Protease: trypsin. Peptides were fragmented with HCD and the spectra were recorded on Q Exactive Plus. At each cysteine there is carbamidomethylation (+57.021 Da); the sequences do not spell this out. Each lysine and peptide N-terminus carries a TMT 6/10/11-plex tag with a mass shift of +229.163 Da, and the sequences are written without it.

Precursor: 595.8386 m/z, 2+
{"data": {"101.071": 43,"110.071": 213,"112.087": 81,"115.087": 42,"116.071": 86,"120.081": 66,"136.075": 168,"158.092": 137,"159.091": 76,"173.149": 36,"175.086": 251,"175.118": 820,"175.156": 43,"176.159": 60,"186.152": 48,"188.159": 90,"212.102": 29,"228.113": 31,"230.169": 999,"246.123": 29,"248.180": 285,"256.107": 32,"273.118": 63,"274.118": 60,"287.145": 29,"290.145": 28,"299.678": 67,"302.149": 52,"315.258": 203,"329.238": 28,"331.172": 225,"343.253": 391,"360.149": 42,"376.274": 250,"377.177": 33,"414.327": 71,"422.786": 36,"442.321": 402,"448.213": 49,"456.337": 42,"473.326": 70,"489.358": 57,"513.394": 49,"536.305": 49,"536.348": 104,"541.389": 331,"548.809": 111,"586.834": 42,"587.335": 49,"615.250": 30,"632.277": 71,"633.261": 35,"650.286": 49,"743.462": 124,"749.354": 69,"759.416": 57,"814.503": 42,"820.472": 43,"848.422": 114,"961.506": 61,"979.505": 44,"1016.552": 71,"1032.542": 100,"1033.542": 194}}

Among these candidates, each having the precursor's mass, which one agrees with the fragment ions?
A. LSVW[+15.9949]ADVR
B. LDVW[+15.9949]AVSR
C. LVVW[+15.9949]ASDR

Which one? C, LVVW[+15.9949]ASDR.

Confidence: probable, 90%
Annotation: imm R-NH3 112.087, y1-NH3 158.092, imm W 159.091, y1 175.118, whole tag 230.169, int W[+15.9949]A-CO 246.123, y2-NH3 273.118, int W[+15.9949]A 274.118, y2 290.145, int VW[+15.9949] 302.149, a1 315.258, b1 343.253, y3-NH3 360.149, y3 377.177, a2 414.327, b2 442.321, y4 448.213, a3 513.394, b3 541.389, parent-H2O++ 586.834, parent-H2O++ isotope 587.335, y5-H2O 632.277, y5-NH3 633.261, y5 650.286, b4 743.462, y6 749.354, b5 814.503, y7 848.422, b7 1016.552